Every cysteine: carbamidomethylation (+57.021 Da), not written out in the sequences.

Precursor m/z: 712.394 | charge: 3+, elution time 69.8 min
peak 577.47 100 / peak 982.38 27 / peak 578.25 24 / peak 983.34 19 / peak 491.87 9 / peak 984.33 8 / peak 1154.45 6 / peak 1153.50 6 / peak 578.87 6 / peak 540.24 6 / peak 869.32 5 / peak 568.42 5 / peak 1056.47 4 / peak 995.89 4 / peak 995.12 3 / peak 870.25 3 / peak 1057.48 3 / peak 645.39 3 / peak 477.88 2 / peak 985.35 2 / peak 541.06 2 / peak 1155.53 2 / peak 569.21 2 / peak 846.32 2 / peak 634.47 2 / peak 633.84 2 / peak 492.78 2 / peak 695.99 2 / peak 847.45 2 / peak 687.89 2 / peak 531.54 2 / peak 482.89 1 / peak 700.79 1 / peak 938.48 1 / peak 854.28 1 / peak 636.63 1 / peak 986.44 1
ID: KFETLSYLPPLTDEQLLK
Confidence in the match: high, 90%
Modifications: none; Chemical formula: C100H159N21O30; Bonds covered: 4 of 17; Precursor neutral mass: 2134.160 Da
Peak labels: 491.87 is b8^2+ | 540.24 is b9^2+ | 577.47 is y10^2+ | 633.84 is y11^2+ | 645.39 is b11^2+ | 846.32 is y7 | 869.32 is b7 | 870.25 is b7 iso1 | 982.38 is b8 | 983.34 is b8 iso1 | 1056.47 is y9 | 1057.48 is y9 iso1 | 1153.50 is y10

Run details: The peptides come from proteins digested with trypsin. For these spectra the fragmentation method was CID. Fragment masses are of low resolution, good to about 0.5 m/z.